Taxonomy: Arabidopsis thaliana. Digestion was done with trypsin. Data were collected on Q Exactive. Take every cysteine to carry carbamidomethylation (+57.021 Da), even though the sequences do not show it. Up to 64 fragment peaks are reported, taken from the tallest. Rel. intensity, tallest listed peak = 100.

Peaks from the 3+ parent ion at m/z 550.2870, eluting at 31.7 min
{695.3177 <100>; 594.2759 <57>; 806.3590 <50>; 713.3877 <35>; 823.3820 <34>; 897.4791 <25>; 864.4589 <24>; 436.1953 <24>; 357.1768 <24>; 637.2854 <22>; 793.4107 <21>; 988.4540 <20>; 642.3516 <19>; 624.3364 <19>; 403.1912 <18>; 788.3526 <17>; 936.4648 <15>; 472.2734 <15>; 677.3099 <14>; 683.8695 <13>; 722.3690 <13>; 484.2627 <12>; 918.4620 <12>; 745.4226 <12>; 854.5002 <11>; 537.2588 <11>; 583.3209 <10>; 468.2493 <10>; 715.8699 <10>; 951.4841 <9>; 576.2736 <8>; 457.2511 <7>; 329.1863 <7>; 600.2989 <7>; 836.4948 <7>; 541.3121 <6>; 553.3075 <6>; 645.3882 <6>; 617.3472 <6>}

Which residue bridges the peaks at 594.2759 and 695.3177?
The gap is 101.0418, which matches threonine (T), residue mass 101.0477.

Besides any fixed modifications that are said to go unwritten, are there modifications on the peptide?
No, nothing to report.

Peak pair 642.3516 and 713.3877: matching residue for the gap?
gap=71.0361; residue=alanine (A); residue mass=71.0371

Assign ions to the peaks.
y4 (436.1953) | y5 +T (537.2588) | y6 +G (594.2759) | y7 +T (695.3177) | y8 +Q (823.3820) | y9 +L (936.4648) | b3 +VEQ (357.1768) | b6 +ITA (642.3516) | b7 +A (713.3877) | y6-H2O (576.2736) | y7-H2O (677.3099) | y8-NH3 (806.3590) | y8-H2O^2+ (403.1912) | y9-H2O (918.4620) | b5-H2O (553.3075) | b6-H2O (624.3364) | a3 (329.1863)

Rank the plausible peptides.
VEQITAALQTGTSSDK (prob. 0.99)

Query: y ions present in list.
y4, y5, y6, y7, y8 and y9.